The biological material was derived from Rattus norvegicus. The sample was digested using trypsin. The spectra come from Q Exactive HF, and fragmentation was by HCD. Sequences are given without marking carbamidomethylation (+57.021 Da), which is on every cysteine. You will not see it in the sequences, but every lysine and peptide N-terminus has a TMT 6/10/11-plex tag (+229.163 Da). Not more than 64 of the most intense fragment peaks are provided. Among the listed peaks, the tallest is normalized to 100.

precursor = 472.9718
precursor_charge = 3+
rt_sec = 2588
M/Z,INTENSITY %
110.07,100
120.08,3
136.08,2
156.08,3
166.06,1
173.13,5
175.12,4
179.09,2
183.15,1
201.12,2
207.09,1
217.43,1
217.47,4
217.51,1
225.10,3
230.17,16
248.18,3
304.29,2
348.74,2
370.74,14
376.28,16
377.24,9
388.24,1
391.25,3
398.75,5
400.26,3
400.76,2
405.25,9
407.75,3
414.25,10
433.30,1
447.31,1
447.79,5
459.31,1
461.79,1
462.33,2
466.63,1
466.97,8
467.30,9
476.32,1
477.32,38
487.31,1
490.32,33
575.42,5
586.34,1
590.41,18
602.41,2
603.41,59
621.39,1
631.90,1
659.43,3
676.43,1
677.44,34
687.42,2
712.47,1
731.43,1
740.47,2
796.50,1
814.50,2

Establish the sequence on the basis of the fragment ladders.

The precursor ion (m/z 472.9718, charge 3+) has a neutral mass of 1415.894 Da.

From the C-terminus, the y series, with water plus one proton (19.018) as its origin:
y1 376.28: +357.26 = K(+229.16)
y2 477.32: +101.04 = T
y3 590.41: +113.09 = L/I
y4 677.44: +87.03 = S
y5 814.50: +137.06 = H
Difference between MH+ and the last y ion: 602.40 = an unresolved gap

b ions, from the N-terminus, starting at a proton (1.007):
b1 377.24: +376.23 = F with the terminal +229.16
b2 490.32: +113.08 = L/I
b3 603.41: +113.09 = L/I
b4 740.47: +137.06 = H

The peptide matched here is FLLHSLTK; its mass is calculated as 1415.891 Da. The steps do not tell L from I, so the letters chosen there are not shown by the ladders.

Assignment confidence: 0.99
Explained peaks: 110.07 -> immonium H | 603.41 -> b3 | 477.32 -> y2 | 677.44 -> y4 | 490.32 -> b2 | 590.41 -> y3 | 376.28 -> y1 | 230.17 -> cleaved tag | 370.74 -> b4²⁺ | 414.25 -> b5²⁺ | 377.24 -> b1 | 405.25 -> b5-H2O²⁺ | 467.30 -> precursor-H2O³⁺ iso1 | 466.97 -> precursor-H2O³⁺ | 173.13 -> SL-CO internal | 575.42 -> a3 | 398.75 -> y5-H2O²⁺ | 659.43 -> y4-H2O | 407.75 -> y5²⁺ | 120.08 -> immonium F | 225.10 -> HS internal | 462.33 -> a2 | 201.12 -> SL internal | 740.47 -> b4 | 814.50 -> y5 | 459.31 -> y2-H2O | 461.79 -> b6-H2O²⁺ | 207.09 -> HS-H2O internal | 796.50 -> y5-H2O